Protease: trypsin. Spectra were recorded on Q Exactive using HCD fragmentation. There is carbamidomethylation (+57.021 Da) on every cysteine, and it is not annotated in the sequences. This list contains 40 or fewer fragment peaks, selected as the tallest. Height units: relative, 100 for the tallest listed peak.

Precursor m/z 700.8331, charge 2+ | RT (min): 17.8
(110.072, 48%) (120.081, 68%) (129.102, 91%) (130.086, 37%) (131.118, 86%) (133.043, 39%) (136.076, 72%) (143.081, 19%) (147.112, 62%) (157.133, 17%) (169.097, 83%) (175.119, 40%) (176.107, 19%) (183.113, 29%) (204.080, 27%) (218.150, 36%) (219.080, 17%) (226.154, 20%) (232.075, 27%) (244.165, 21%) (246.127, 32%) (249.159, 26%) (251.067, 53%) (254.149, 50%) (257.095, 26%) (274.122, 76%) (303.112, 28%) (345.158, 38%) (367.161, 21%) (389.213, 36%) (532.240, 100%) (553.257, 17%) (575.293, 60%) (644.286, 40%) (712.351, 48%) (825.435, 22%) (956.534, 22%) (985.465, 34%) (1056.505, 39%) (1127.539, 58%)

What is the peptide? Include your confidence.
ICAACLHWGNAK
Estimated probability: 0.99

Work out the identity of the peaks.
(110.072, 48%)[imm H] (120.081, 68%)[?] (129.102, 91%)[y1-H2O] (130.086, 37%)[y1-NH3] (131.118, 86%)[?] (133.043, 39%)[imm C(cam)] (136.076, 72%)[?] (143.081, 19%)[?] (147.112, 62%)[y1] (157.133, 17%)[?] (169.097, 83%)[?] (175.119, 40%)[?] (176.107, 19%)[?] (183.113, 29%)[?] (204.080, 27%)[?] (218.150, 36%)[y2] (219.080, 17%)[?] (226.154, 20%)[?] (232.075, 27%)[?] (244.165, 21%)[?] (246.127, 32%)[a2] (249.159, 26%)[?] (251.067, 53%)[?] (254.149, 50%)[?] (257.095, 26%)[?] (274.122, 76%)[b2] (303.112, 28%)[int. CAA] (345.158, 38%)[b3] (367.161, 21%)[?] (389.213, 36%)[y4] (532.240, 100%)[?] (553.257, 17%)[?] (575.293, 60%)[y5] (644.286, 40%)[y11^2] (712.351, 48%)[y6] (825.435, 22%)[y7] (956.534, 22%)[?] (985.465, 34%)[y8] (1056.505, 39%)[y9] (1127.539, 58%)[y10]

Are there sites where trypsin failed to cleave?
No, none.

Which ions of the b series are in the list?
b2 and b3.

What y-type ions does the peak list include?
y1, y2, y4, y5, y6, y7, y8, y9, y10 and y11.

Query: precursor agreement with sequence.
Theory gives m/z 700.8317; the error is then +2.0 ppm.